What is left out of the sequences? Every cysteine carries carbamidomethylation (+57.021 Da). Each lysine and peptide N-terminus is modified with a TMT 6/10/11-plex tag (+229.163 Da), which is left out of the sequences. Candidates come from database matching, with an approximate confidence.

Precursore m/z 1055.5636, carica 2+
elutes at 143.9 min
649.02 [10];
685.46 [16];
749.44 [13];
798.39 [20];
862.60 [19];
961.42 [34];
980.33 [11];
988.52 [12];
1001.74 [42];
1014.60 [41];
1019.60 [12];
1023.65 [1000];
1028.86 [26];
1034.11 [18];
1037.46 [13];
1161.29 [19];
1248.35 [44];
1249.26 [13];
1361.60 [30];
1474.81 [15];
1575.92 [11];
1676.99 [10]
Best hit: GM[Oxidation]TTLLSSLGAQCVIASR (0.90)
PTMs: oxidation on M2
Formula: C85[13C]4H157N24[15N]O29S2
Calculated monoisotopic mass: 2109.1125 Da
Error: +0.1 ppm
Matched intensity: 5%
Backbone bonds with an ion: 2 of 17
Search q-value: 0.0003
Protein: 2,4-dienoyl-CoA reductase [(3E)-enoyl-CoA-producing], mitochondrial (DECR1, Q16698)
Protein positions: 74-91
Identified fragments: 961.42 -> y9; 1361.60 -> y13; 749.44 -> b5

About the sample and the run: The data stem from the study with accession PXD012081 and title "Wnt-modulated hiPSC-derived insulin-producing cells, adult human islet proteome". Material from Homo sapiens was analysed. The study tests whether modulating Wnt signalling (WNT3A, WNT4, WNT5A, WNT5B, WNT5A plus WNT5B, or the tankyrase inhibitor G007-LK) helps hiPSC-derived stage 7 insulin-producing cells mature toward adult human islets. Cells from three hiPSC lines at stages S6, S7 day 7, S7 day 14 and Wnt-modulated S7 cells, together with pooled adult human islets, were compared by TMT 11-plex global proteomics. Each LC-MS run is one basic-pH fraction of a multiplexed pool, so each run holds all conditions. Experimental condition: run type: fraction series; material: hiPSC-derived pancreatic endocrine cells and adult pancreatic islets (mixed in TMT pool); extract: basic pH reversed-phase peptide fraction. The proteins were cleaved with trypsin. Fragmentation: CID; instrument: Orbitrap Fusion. Low-resolution MS/MS; allow 0.5 m/z on fragment masses.